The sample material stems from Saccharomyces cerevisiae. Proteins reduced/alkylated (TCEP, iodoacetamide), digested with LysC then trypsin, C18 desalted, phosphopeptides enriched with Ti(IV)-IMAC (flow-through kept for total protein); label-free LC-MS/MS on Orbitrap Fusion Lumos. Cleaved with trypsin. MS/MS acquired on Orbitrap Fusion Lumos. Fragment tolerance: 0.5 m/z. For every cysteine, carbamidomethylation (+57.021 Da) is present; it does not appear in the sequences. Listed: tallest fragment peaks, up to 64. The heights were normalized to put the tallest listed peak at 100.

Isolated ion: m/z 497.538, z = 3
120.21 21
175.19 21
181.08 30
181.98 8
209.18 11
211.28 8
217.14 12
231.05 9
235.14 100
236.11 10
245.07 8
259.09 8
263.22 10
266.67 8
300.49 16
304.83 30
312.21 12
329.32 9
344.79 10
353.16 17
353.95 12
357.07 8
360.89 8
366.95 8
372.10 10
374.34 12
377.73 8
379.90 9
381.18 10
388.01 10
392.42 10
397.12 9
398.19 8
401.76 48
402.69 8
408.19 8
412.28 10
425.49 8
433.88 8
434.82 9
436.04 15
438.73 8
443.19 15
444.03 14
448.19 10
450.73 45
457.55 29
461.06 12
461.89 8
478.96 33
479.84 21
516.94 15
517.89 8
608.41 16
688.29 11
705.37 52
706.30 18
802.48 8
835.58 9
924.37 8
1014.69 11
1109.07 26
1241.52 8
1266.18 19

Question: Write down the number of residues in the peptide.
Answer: 11 residues long.

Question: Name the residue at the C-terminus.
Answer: Arginine [R].

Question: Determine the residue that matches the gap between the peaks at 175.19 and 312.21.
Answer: Here the gap is 137.02, a match for histidine (H) with its residue mass of 137.06.

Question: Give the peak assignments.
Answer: [(175.19, "y(1)"), (312.21, "y(2)"), (450.73, "y(7)++"), (263.22, "b(2)"), (608.41, "y(5)-H3PO4"), (304.83, "y(5)-H3PO4++"), (705.37, "y(6)-H3PO4"), (802.48, "y(7)-H3PO4"), (245.07, "b(2)-H2O"), (235.14, "a(2)"), (924.37, "a(7)"), (401.76, "y(7)-H3PO4++ or y(6)++"), (688.29, "b(5) or y(10)++"), (120.21, "immonium F")]

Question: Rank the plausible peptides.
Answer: {"DFFT(ph)PPS(ph)VQHR": "near certain"}

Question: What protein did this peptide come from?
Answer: Serine/threonine-protein kinase KSP1 (KSP1, P38691), residues 523 to 533.